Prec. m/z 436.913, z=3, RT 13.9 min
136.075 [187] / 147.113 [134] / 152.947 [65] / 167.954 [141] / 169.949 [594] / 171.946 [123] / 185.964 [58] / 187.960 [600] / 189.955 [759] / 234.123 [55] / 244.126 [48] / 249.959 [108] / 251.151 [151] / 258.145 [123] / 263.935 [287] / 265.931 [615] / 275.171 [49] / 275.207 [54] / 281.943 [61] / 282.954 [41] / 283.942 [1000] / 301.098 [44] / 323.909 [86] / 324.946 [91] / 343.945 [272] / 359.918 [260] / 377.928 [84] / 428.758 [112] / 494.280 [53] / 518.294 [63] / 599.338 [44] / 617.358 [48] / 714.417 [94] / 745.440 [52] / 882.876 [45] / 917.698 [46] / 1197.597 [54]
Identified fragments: 147.113 y1 +K | 275.171 y2 +Q | 518.294 y4 +KD | 617.358 y5 +V | 714.417 y6 +P | 251.151 b2 +LH | 494.280 b5 +SGV | 258.145 y2-NH3
Best hit: LHSGVTPVKDQK
Probability correct: 0.90
Modified residues: none
Theoretical neutral mass: 1307.7197 Da
Matched intensity: 11%
Bond coverage: 7 of 11
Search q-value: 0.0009
Measured neutral mass: 1307.717 Da

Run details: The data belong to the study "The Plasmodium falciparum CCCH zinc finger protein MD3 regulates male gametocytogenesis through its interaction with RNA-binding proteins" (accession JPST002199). Enzymatic digestion was performed using trypsin. Spectra were acquired by HCD fragmentation.